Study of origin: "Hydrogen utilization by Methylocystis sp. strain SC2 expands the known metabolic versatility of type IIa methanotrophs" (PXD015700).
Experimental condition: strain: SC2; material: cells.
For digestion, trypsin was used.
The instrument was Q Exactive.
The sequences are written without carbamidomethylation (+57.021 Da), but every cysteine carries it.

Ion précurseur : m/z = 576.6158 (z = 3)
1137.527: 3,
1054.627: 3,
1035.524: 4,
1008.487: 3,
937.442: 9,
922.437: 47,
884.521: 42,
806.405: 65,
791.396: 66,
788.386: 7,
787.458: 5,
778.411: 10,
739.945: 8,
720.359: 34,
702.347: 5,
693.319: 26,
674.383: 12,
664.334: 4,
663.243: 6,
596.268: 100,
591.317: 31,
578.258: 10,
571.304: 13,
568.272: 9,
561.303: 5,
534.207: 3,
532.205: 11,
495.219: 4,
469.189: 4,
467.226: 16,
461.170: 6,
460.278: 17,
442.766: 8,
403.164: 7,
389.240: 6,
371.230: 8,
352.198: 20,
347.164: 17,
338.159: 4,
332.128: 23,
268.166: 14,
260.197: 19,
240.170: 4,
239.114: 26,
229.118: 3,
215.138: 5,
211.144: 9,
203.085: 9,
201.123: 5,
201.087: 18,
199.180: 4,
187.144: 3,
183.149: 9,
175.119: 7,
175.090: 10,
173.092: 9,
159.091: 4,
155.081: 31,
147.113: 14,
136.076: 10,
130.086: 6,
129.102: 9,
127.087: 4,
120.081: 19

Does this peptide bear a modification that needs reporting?
None to report.

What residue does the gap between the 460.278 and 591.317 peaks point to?
Gap: 131.039 | Match: methionine (M) | Residue mass: 131.040

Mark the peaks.
147.113 = y1 +K, 260.197 = y2 +I, 389.240 = y3 +E, 460.278 = y4 +A, 591.317 = y5 +M, 720.359 = y6 +E, 791.396 = y7 +A, 922.437 = y8 +M, 1035.524 = y9 +L, 239.114 = b2 +TH, 352.198 = b3 +I, 467.226 = b4 +D, 596.268 = b5 +E, 693.319 = b6 +P, 347.164 = b6(2+), 806.405 = b7 +L, 937.442 = b8 +M, 1008.487 = b9 +A, 1137.527 = b10 +E, 129.102 = y1-H2O, 130.086 = y1-NH3, 371.230 = y3-H2O, 702.347 = y6-H2O, 578.258 = b5-H2O, 338.159 = b6-H2O(2+), 568.272 = a5, 778.411 = a7, 173.092 = int. AE-CO, 175.090 = int. MA-CO, 183.149 = int. PL-CO, 201.087 = int. AE, 201.123 = int. ID-CO, 203.085 = int. MA, 211.144 = int. PL, 229.118 = int. ID, 332.128 = int. MAE, 403.164 = int. AEMA, 461.170 = int. EMAE, 495.219 = int. HIDE

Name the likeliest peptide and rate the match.
#1 THIDEPLMAEMAEIK: 0.99